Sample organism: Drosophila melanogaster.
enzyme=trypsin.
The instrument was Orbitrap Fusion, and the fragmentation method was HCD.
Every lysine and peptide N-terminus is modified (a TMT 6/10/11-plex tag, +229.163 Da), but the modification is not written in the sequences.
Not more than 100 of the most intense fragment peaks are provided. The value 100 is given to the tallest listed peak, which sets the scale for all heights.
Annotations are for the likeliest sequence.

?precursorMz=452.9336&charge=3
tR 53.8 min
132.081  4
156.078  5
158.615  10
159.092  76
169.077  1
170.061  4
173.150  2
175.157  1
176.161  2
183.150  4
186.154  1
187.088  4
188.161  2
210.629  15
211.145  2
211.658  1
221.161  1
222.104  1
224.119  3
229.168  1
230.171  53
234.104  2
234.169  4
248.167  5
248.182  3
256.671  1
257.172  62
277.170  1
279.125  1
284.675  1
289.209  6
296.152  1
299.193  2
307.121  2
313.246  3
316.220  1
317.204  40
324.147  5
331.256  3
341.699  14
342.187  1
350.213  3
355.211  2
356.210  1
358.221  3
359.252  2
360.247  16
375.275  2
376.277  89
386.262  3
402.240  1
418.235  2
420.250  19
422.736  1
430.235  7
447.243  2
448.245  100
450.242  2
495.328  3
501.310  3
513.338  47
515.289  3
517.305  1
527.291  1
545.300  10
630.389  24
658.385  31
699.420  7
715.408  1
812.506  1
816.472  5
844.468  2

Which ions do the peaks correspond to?
imm. W = 159.092; internal PL-CO = 183.150; internal PL = 211.145; tag ion = 230.171; y2++ = 257.172; a1 = 289.209; internal WH-CO = 296.152; b1 = 317.204; internal WH = 324.147; y3-NH3++ = 341.699; internal MPL = 342.187; y3++ = 350.213; y1-NH3 = 359.252; y1 = 376.277; a2 = 420.250; b2-H2O = 430.235; b2 = 448.245; y2-H2O = 495.328; y2 = 513.338; a3 = 517.305; b3-H2O = 527.291; b3 = 545.300; a4 = 630.389; b4 = 658.385; y3 = 699.420; y4 = 812.506; a5 = 816.472; b5 = 844.468

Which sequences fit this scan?
SMPLWHK 99%

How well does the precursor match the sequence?
The theoretical value, m/z 452.9336, yields a relative error of 0.0 ppm.

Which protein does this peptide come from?
NADH dehydrogenase [ubiquinone] 1 alpha subcomplex subunit 9, mitochondrial (CG6020-RA, A0A024E3A5), residues 244 to 250; it is shared, with other genes numbering 2.

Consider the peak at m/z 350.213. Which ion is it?
m/z 350.213 is y3++: the last 3 residues (WHK), charge 2+.

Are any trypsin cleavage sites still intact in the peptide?
Zero missed sites.